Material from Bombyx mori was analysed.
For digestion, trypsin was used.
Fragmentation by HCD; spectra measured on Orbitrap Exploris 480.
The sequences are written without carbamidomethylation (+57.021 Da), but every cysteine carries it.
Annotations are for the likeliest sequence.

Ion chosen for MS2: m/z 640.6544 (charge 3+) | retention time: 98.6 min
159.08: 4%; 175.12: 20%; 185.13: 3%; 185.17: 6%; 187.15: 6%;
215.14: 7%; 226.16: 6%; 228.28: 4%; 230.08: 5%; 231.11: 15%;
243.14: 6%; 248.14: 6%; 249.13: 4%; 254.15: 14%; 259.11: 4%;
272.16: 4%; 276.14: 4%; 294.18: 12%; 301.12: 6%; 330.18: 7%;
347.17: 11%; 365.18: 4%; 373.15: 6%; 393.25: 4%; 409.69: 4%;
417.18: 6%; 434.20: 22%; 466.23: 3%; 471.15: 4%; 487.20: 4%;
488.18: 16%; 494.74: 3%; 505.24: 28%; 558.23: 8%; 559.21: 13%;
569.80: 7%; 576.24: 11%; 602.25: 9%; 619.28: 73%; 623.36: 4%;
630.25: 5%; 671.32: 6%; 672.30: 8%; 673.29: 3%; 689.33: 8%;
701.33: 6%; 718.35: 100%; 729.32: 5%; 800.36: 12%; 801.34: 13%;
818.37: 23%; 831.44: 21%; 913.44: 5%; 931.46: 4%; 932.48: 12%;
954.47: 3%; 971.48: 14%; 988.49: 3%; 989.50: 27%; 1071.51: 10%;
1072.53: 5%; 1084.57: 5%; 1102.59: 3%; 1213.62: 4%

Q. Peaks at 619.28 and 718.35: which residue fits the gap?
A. Gap: 99.07 | Match: valine (V) | Residue mass: 99.07

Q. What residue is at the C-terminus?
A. That is arginine (R).

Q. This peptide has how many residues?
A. Its length is 18 residues.

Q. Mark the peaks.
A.
- 175.12: y1
- 347.17: y3
- 434.20: y4
- 505.24: y5
- 619.28: y6
- 718.35: y7
- 831.44: y8
- 932.48: y9
- 989.50: y10
- 1102.59: y11
- 276.14: b2
- 576.24: b5
- 689.33: b6
- 818.37: b7
- 931.46: b8
- 988.49: b9
- 417.18: y4-17
- 602.25: y6-17
- 701.33: y7-17
- 971.48: y10-18
- 1084.57: y11-18
- 1213.62: y12-18
- 259.11: b2-17
- 373.15: b3-17
- 487.20: b4-18
- 488.18: b4-17
- 558.23: b5-18
- 559.21: b5-17
- 671.32: b6-18
- 672.30: b6-17
- 800.36: b7-18
- 801.34: b7-17
- 913.44: b8-18
- 1071.51: b10-18
- 248.14: a2
- 159.08: int(GT)
- 185.13: int(AL)
- 187.15: int(TI-28)
- 215.14: int(TI)
- 230.08: int(ND)
- 243.14: int(LE)
- 254.15: int(LGT-18)
- 272.16: int(LGT)
- 301.12: int(NDA)

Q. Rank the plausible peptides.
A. QFNDALELGTIVNASGDR (confidence 99%)

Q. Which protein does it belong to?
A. Low molecular mass lipoprotein PBMHPC-23 (P09338), residues 224 to 241 (shared; other genes: 2).

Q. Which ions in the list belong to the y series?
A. y1, y3, y4, y5, y6, y7, y8, y9, y10 and y11.